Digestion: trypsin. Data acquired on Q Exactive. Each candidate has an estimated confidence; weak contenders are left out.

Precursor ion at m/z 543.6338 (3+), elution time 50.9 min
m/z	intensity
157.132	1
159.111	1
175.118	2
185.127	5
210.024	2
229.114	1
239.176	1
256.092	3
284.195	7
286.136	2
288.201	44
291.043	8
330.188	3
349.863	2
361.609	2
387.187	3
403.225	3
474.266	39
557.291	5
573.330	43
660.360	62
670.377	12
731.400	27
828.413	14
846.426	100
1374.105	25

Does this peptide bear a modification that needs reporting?
The answer is no.

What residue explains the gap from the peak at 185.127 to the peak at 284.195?
Spacing 99.068 -> valine (V), residue mass 99.068.

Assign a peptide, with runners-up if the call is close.
IAVIDTGIDASVADLR (prob. 0.99)

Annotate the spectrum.
157.132 = a2 | 175.118 = y1 | 185.127 = b2 | 284.195 = b3 | 286.136 = GID internal | 288.201 = y2 | 387.187 = IDTG internal | 403.225 = y3 | 474.266 = y4 | 573.330 = y5 | 660.360 = y6 | 670.377 = b7 | 731.400 = y7 | 828.413 = y8-H2O | 846.426 = y8

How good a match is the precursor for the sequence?
Computed m/z 543.6333, giving +0.9 ppm error.

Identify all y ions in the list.
y1, y2, y3, y4, y5, y6, y7 and y8.

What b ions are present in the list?
b2, b3 and b7.